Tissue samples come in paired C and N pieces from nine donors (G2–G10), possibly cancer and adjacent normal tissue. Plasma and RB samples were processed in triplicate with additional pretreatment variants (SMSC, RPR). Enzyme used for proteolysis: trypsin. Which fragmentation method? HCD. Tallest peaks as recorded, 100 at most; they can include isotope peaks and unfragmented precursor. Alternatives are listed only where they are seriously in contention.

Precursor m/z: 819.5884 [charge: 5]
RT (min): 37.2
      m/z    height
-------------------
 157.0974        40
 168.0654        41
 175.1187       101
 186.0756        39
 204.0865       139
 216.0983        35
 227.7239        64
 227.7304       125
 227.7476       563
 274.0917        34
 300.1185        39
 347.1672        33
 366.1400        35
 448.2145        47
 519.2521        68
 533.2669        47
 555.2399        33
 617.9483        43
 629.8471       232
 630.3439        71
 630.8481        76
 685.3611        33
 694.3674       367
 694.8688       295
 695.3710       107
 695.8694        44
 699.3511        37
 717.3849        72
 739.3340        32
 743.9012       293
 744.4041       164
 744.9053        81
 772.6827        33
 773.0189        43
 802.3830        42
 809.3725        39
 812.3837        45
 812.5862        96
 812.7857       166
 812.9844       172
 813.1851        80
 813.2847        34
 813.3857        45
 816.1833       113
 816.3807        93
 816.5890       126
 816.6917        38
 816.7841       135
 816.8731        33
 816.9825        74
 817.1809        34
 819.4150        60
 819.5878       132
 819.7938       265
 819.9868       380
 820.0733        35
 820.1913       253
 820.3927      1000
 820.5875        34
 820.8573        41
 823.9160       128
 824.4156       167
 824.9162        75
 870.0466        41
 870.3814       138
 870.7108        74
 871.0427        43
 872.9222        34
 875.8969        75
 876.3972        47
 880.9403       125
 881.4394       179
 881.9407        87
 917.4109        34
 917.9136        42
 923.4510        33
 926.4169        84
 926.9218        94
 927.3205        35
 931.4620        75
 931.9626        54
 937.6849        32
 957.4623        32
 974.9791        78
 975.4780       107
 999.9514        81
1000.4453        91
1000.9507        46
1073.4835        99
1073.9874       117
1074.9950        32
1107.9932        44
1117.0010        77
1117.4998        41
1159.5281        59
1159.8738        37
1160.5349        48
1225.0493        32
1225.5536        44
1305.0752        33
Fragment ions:
a2	157.0974
y1	175.1187
y4-NH3++	216.0983
b3	300.1185
y3	347.1672
y4	448.2145
y5	519.2521
b16+++	617.9483
y13++	629.8471
y13++ 13C	630.3439
y13++ 13C2	630.8481
y14-H2O++	685.3611
y14++	694.3674
y14++ 13C	694.8688
y14++ 13C2	695.3710
y14++ 13C3	695.8694
y20+++	699.3511
y7	717.3849
y15++	743.9012
y15++ 13C	744.4041
y15++ 13C2	744.9053
p-NH3^5	816.1833
p-NH3^5 13C	816.3807
p^5	819.5878
p^5 13C	819.7938
y16++	823.9160
y16++ 13C	824.4156
y16++ 13C2	824.9162
b22+++	870.0466
b15++	875.8969
b15++ 13C	876.3972
y17++	880.9403
y17++ 13C	881.4394
y17++ 13C2	881.9407
b16-H2O++	917.4109
b16-NH3++	917.9136
b16++	926.4169
b16++ 13C	926.9218
b8	927.3205
y18++	931.4620
y18++ 13C	931.9626
y19++	974.9791
y19++ 13C	975.4780
b17++	999.9514
b17++ 13C	1000.4453
b17++ 13C2	1000.9507
b18++	1073.4835
b18++ 13C	1073.9874
b19-H2O++	1107.9932
b19++	1117.0010
b19++ 13C	1117.4998
b31+++	1159.5281
ID: SPDC[Carbamidomethyl]THDNPLETRNITFFSTNC[Carbamidomethyl]VEGTARGVVVATGDR (confidence 0.99)
PTMs: carbamidomethylation on C4 and carbamidomethylation on C22; Elemental formula: C170H269N53O61S2; Precursor mass error: +0.9 ppm; Bond coverage: 18 of 36; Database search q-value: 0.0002; Observed mass: 4092.906 Da